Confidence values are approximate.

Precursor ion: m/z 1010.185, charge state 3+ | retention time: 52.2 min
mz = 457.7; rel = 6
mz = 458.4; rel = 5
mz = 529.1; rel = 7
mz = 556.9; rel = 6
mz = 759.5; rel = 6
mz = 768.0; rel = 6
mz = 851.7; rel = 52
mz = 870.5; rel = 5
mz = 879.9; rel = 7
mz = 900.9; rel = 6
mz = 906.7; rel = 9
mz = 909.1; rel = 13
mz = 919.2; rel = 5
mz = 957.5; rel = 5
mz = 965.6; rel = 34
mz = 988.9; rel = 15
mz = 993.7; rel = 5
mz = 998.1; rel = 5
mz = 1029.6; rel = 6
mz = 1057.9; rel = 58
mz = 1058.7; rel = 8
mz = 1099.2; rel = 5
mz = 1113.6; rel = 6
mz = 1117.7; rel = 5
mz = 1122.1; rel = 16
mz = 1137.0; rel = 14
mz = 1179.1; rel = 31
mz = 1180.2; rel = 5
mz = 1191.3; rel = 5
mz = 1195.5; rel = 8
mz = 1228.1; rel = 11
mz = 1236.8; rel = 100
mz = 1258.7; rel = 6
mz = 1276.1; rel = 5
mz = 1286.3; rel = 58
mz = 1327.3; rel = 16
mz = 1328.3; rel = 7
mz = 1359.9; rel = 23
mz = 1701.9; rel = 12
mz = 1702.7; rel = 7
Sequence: M[Oxidation]YFVDNQGQLDPSVNIALETFLLKEK
Probability: 90%
Formula: C137H214N32O43S
Calculated monoisotopic mass: 3027.5263 Da
Bonds covered: 11 of 25
From protein: lipoate--protein ligase (C8U37_10170, A0A2T5IQX7)
Residues: 1-26
Protein's organism: Trichococcus patagoniensis
Precursor neutral mass: 3027.533 Da
Residues the ladder does not order: M1-Y2, P12-I16, A17-K26
Annotated peaks: 1236.8 y22^2, 1057.9 y19^2, 1286.3 y23^2, 851.7 y15^2, 965.6 y17^2, 1179.1 y21^2, 1359.9 y24^2, 1327.3 b11, 1122.1 y20^2, 909.1 y16^2, 1701.9 y15, 1228.1 y22-NH3^2 or y22-H2O^2, 906.7 y24^3, 1328.3 b11 isotope, 529.1 a4, 1702.7 y15 isotope, 1029.6 y18^2, 556.9 b4, 768.0 b6-H2O, 1099.2 b9, 919.2 b16^2

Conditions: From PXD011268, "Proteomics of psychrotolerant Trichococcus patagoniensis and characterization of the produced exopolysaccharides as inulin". Sampled organism(s): Trichococcus patagoniensis. The sample: strain: DSM 18806T; material: cells; treatment: growth at 30 °C; extract: French press lysate, in-gel tryptic digest; fraction: gel slice c. enzyme=trypsin. Setup: LTQ Orbitrap, CID. Expect fragment mass errors of up to 0.5 m/z.